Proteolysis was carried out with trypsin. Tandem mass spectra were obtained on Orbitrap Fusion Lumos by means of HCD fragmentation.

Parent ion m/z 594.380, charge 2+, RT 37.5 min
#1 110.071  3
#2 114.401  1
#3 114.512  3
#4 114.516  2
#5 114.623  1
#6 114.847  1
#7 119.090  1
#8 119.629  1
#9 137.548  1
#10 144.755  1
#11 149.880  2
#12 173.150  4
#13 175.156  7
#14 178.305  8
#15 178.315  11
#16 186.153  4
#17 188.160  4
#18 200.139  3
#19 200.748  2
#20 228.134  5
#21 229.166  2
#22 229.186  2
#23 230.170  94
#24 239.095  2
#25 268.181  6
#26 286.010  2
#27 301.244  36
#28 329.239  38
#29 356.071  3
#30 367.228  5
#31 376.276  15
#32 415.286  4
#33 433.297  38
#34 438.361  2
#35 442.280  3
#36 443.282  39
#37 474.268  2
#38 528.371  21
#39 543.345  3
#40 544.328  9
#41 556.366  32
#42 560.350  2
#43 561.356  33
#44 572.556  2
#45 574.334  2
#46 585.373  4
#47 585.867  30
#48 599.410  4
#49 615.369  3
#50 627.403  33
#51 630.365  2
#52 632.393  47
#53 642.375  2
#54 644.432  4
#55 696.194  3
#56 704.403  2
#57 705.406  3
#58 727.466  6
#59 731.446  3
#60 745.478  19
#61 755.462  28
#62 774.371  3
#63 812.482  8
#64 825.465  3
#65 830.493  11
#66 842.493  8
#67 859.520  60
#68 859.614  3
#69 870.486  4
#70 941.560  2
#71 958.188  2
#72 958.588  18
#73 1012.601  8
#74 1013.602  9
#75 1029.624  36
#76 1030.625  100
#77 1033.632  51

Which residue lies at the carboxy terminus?
Lysine, written K.

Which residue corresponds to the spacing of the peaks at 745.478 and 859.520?
The spacing of 114.042 matches asparagine (N), whose residue mass is 114.043.

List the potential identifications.
[TMT6plex]-VNLAQGK[TMT6plex] (prob. 99%)

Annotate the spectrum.
int NL-CO 200.139, int NL 228.134, whole tag 230.170, a1 301.244, b1 329.239, y1 376.276, a2 415.286, y2 433.297, b2 443.282, a3 528.371, y3-H2O 543.345, y3-NH3 544.328, b3 556.366, y3 561.356, prec-H2O++ 585.373, prec-NH3++ 585.867, a4 599.410, y4-NH3 615.369, b4 627.403, y4 632.393, a5 727.466, y5 745.478, b5 755.462, b6 812.482, y6-NH3 842.493, y6 859.520

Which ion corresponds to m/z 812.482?
m/z 812.482, ion b6, the first 6 residues (VNLAQG), charge 1+.

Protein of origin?
(thale cress) hypothetical protein (At1g60000, A0A178WD38), residues 250 to 256; it is shared, with other genes numbering 1.

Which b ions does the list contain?
b1, b2, b3, b4, b5 and b6.